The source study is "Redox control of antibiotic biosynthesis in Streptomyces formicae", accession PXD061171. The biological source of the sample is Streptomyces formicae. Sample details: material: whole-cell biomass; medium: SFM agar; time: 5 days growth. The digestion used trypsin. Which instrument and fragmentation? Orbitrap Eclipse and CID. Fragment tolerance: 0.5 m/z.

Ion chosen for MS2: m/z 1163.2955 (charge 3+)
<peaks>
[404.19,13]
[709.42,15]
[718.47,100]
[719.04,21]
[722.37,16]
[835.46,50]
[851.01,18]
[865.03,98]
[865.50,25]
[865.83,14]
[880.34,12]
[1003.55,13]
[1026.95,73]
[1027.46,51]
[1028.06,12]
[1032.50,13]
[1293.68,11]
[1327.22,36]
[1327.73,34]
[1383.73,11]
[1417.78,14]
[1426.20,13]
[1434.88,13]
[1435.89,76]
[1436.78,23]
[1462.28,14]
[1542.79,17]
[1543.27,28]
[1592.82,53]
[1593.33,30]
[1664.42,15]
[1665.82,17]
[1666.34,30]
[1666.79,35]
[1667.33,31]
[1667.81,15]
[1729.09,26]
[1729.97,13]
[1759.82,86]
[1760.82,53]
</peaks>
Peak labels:
404.19 → b1
718.47 → b7^2
722.37 → y6
835.46 → y7
865.03 → b10^2
880.34 → y17^2
1003.55 → b6
1026.95 → y20^2
1293.68 → y22^2
1327.22 → b20^2
1383.73 → b21^2
1426.20 → y24^2
1435.89 → b7
1436.78 → b7 13C
1462.28 → b23^2
1543.27 → y26^2
1592.82 → b25^2
1729.09 → b10
1729.97 → b10 13C
1759.82 → y17
1760.82 → y17 13C
Best candidate: (tmtpro)-VAYTYTK(tmtpro)PPVPAGTQGNALDIGVFDER - 0.90
Elemental formula: C146[13C]14H249N35[15N]4O47
Calculated monoisotopic mass: 3486.8644 Da
Mass error: +0.1 ppm
Intensity explained: 66%
Backbone bonds with an ion: 10 of 26
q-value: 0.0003
Measured neutral mass: 3486.865 Da
Residues whose order the peaks leave open: A2-Y3, T4-Y5, P8-V10, P11-D20, G22-V23, F24-D25, E26-R27